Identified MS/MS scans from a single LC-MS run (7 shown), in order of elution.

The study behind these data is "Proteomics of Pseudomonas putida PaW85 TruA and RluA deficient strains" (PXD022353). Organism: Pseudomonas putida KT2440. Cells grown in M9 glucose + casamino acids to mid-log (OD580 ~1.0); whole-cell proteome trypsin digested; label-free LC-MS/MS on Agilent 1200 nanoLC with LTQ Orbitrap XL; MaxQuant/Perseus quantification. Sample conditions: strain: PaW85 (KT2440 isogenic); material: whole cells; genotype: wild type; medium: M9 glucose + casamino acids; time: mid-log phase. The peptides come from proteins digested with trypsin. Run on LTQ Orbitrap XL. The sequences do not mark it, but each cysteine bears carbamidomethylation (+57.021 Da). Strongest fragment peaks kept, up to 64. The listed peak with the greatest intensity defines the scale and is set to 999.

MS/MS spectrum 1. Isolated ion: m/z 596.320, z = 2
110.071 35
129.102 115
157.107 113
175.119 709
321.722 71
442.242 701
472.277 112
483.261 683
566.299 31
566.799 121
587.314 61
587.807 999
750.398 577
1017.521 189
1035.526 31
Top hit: RLGDAAAQPHR (90%)
Mods: none
Bonds covered: 3 of 10
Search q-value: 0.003
Protein match: Energy-dependent translational throttle protein EttA (ettA, Q88Q24)
Marked peaks: 587.81 (precursor-17^2+), 175.12 (y1), 442.24 (b4), 750.40 (y7), 1017.52 (b10), 157.11 (y1-18), 587.31 (precursor-18^2+), 110.07 (Imm-H), 566.30 (b6-18), 1035.53 (y10)

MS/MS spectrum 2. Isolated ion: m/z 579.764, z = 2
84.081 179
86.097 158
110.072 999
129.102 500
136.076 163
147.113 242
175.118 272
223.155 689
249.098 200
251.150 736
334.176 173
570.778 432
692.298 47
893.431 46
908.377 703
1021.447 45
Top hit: HLTDMDEAAR (90%)
Mods: none
Bonds covered: 4 of 9
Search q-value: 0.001
Protein match: Nickel import ATP-binding protein NikE (nikE, Q88HL0)
Marked peaks: 110.07 (Imm-H), 251.15 (b2), 908.38 (y8), 223.16 (a2), 175.12 (y1), 86.10 (Imm-L/I), 692.30 (y6), 1021.45 (y9)

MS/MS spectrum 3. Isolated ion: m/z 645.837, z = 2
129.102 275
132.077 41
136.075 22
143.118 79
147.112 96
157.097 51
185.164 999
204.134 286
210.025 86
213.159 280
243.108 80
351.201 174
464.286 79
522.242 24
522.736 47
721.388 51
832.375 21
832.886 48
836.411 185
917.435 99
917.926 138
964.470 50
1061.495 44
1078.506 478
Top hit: VINQDEQLFGK (99%)
Mods: none
Bonds covered: 8 of 10
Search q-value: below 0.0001
Protein match: Ribosome maturation factor RimM (rimM, Q88MV5)
Marked peaks: 185.16 (a2), 1078.51 (y9), 204.13 (y2), 213.16 (b2), 129.10 (y1-18), 836.41 (y7), 351.20 (y3), 147.11 (y1), 243.11 (internal NQ), 464.29 (y4), 721.39 (y6), 964.47 (y8), 1061.50 (y9-17)

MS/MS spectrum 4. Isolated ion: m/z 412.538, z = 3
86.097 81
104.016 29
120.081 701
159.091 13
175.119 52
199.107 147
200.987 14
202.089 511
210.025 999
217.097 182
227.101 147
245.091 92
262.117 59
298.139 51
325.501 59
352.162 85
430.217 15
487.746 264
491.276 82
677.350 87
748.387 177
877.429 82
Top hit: FNPEAWGMKR (99%)
Mods: none
Bonds covered: 6 of 9
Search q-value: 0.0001
Protein match: NADH-quinone oxidoreductase subunit C/D (nuoC, Q88FH5)
Marked peaks: 120.08 (Imm-F), 487.75 (y8^2+), 748.39 (y6), 227.10 (internal PE), 199.11 (internal PE-28), 245.09 (b2-17), 677.35 (y5), 491.28 (y4), 877.43 (y7), 262.12 (b2), 325.50 (y8^3+), 175.12 (y1), 298.14 (internal PEA), 430.22 (y7-18^2+), 159.09 (Imm-W)

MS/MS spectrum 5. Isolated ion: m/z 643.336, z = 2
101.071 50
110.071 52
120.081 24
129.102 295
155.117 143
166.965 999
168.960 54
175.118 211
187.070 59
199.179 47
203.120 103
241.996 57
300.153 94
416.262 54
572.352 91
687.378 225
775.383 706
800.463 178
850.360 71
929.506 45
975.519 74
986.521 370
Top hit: ADIGEIDANVIR (90%)
Mods: none
Bonds covered: 7 of 11
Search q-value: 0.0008
Protein match: Transcriptional regulator, AsnC family (PP_3362, Q88HJ4)
Marked peaks: 986.52 (y9), 687.38 (y6), 175.12 (y1), 800.46 (y7), 300.15 (b3), 572.35 (y5), 187.07 (b2), 929.51 (y8)

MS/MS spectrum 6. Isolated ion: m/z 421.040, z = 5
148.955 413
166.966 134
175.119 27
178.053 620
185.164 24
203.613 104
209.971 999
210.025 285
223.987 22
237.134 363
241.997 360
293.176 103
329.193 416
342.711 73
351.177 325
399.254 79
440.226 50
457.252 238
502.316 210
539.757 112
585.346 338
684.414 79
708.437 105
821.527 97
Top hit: VHNMDPLRDLLLVKQPGR (99%)
Mods: none
Bonds covered: 10 of 17
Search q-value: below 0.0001
Protein match: 3,4-dihydroxy-2-butanone 4-phosphate synthase (ribAB-I, Q88QH7)
Marked peaks: 329.19 (y3), 237.13 (b2), 585.35 (y5), 351.18 (b3), 457.25 (y4), 502.32 (y13^3+), 539.76 (b9^2+), 708.44 (internal PLRDLL), 293.18 (y5^2+), 399.25 (y7^2+), 684.41 (y6), 342.71 (y6^2+), 440.23 (y4-17), 175.12 (y1)

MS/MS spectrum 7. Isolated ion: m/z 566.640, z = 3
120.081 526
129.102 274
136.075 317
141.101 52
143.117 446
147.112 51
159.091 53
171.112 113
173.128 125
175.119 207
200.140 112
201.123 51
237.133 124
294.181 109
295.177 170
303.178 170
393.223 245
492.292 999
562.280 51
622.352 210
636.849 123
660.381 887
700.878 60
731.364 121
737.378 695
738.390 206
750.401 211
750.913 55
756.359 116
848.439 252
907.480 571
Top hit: HVGVVPAMGIDGLSAFK (99%)
Mods: none
Bonds covered: 11 of 16
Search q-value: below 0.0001
Protein match: UDP-N-acetylmuramate--L-alanyl-gamma-D-glutamyl-meso-2,6-diaminoheptandioate ligase (mpl, Q88QE7)
Marked peaks: 492.29 (b5), 660.38 (b7), 737.38 (y7), 907.48 (y9), 120.08 (Imm-F), 143.12 (internal GI-28), 129.10 (y1-18), 848.44 (b9), 393.22 (b4), 622.35 (y6), 295.18 (b6^2+), 173.13 (internal LS-28), 237.13 (b2), 171.11 (internal GI), 294.18 (y2), 201.12 (internal LS), 147.11 (y1)